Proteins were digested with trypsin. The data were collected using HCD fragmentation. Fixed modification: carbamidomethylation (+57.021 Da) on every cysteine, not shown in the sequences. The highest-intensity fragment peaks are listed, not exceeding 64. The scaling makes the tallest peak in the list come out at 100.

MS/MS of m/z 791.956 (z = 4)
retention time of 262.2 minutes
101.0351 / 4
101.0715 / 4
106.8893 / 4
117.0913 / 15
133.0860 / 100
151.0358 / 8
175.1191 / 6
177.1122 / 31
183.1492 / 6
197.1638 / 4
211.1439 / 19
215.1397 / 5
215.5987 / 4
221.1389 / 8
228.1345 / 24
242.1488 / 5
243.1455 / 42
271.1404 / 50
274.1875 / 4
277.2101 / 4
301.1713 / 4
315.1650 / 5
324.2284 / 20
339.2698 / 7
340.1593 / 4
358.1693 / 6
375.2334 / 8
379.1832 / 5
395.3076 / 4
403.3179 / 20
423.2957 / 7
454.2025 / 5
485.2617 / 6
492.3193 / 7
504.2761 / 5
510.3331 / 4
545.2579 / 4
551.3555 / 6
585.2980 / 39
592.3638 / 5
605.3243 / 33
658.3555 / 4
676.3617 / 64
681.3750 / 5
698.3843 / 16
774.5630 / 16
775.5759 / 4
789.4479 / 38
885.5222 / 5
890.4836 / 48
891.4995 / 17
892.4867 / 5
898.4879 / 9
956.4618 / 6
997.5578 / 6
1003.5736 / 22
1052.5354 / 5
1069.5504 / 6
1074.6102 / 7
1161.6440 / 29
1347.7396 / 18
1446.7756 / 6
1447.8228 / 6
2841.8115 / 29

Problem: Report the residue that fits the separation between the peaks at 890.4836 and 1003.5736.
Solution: The match is leucine or isoleucine (L/I): gap 113.0900, residue mass 113.0841.

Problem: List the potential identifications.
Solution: [+43.0058]-GGISNILEELVVQPLLVSVSALTLATETVR
Probability correct: 0.99

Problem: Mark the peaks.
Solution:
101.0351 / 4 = b1
101.0715 / 4 = imm(Q)
106.8893 / 4 = n/a
117.0913 / 15 = n/a
133.0860 / 100 = n/a
151.0358 / 8 = n/a
175.1191 / 6 = y1
177.1122 / 31 = n/a
183.1492 / 6 = PL-28 internal
197.1638 / 4 = n/a
211.1439 / 19 = PL internal
215.1397 / 5 = LT internal
215.5987 / 4 = n/a
221.1389 / 8 = n/a
228.1345 / 24 = NI internal
242.1488 / 5 = n/a
243.1455 / 42 = a3
271.1404 / 50 = b3
274.1875 / 4 = y2
277.2101 / 4 = n/a
301.1713 / 4 = n/a
315.1650 / 5 = ISN internal
324.2284 / 20 = PLL internal
339.2698 / 7 = n/a
340.1593 / 4 = b4-18
358.1693 / 6 = b4
375.2334 / 8 = y3
379.1832 / 5 = n/a
395.3076 / 4 = n/a
403.3179 / 20 = n/a
423.2957 / 7 = PLLV internal
454.2025 / 5 = b5-18
485.2617 / 6 = ILEE internal
492.3193 / 7 = n/a
504.2761 / 5 = y4
510.3331 / 4 = n/a
545.2579 / 4 = n/a
551.3555 / 6 = n/a
585.2980 / 39 = b6
592.3638 / 5 = n/a
605.3243 / 33 = y5
658.3555 / 4 = y6-18
676.3617 / 64 = y6
681.3750 / 5 = n/a
698.3843 / 16 = b7
774.5630 / 16 = n/a
775.5759 / 4 = n/a
789.4479 / 38 = y7
885.5222 / 5 = y17(2+)
890.4836 / 48 = y8
891.4995 / 17 = n/a
892.4867 / 5 = n/a
898.4879 / 9 = n/a
956.4618 / 6 = b9
997.5578 / 6 = n/a
1003.5736 / 22 = y9
1052.5354 / 5 = b10-17
1069.5504 / 6 = b10
1074.6102 / 7 = y10
1161.6440 / 29 = y11
1347.7396 / 18 = y13
1446.7756 / 6 = n/a
1447.8228 / 6 = y27(2+)
2841.8115 / 29 = n/a

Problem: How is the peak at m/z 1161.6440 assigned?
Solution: The peak at m/z 1161.6440 is the ion y11, which here means the last 11 residues (SALTLATETVR), charge 1+.

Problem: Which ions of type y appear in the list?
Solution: y1, y2, y3, y4, y5, y6, y7, y8, y9, y10, y11, y13, y17 and y27.

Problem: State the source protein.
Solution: T-complex protein 1 subunit delta (CCT4, P50991), residues 498 to 527.